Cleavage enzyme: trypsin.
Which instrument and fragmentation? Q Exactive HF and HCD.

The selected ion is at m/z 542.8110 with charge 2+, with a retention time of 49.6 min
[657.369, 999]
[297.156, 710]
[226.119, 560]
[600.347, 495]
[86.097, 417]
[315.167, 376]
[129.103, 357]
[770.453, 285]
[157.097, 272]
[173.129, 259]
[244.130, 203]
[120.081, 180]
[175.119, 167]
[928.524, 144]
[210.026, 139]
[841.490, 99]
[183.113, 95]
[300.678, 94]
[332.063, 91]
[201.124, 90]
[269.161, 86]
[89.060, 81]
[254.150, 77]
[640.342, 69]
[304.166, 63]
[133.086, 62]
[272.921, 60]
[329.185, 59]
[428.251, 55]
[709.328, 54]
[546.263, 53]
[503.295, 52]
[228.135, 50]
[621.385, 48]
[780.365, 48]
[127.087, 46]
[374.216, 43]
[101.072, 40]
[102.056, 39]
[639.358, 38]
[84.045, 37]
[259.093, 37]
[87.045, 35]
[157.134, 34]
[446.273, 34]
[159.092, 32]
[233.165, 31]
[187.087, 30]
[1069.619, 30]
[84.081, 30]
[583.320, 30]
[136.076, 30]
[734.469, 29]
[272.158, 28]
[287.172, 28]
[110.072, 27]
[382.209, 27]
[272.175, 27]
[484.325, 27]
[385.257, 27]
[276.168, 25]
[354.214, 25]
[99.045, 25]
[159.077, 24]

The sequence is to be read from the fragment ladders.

The precursor's neutral mass is 1083.607 Da, given m/z 542.8110 and charge 2+.

Reading from the C-terminal end, the y series starts at water plus a proton (19.018):
y1 175.119: +156.101 = R
y2 276.168: +101.049 = T
y4 446.273: +170.105 = a gap consistent with A + V, or G + L/I
y5 503.295: +57.022 = G
y6 600.347: +97.052 = P
y7 657.369: +57.022 = G
y8 770.453: +113.084 = L/I
y9 841.490: +71.037 = A
y10 928.524: +87.034 = S
From the last y ion to the whole peptide (MH+): 156.09 = a gap consistent with R, or G + V

b series (read from the N-terminus; start 1.007, a proton):
b 157.097: +156.090 = a gap consistent with R, or G + V
b 244.130: +87.033 = S
b 315.167: +71.037 = A
b 428.251: +113.084 = L/I

These singly charged ions give only part of the sequence: <156.090>SALGPG<170.105>TR. L = Leu or Ile.

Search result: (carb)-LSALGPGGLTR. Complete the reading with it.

156.090 Da is (carb)-L, whose residues add up to 156.090.
170.105 Da is GL, whose residues add up to 170.106.
Peptide mass: 1083.604 Da (calculated).

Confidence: 0.90
Annotation: {"86.097": "Imm-L/I", "129.103": "a1", "157.097": "b1", "159.077": "internal SA", "175.119": "y1", "226.119": "b2-H2O", "228.135": "internal GGL", "244.130": "b2", "276.168": "y2", "287.172": "a3", "297.156": "b3-H2O", "300.678": "y6(2+)", "315.167": "b3", "329.185": "y7(2+)", "428.251": "b4", "446.273": "y4", "503.295": "y5", "583.320": "y6-NH3", "600.347": "y6", "640.342": "y7-NH3", "657.369": "y7", "770.453": "y8", "841.490": "y9", "928.524": "y10"}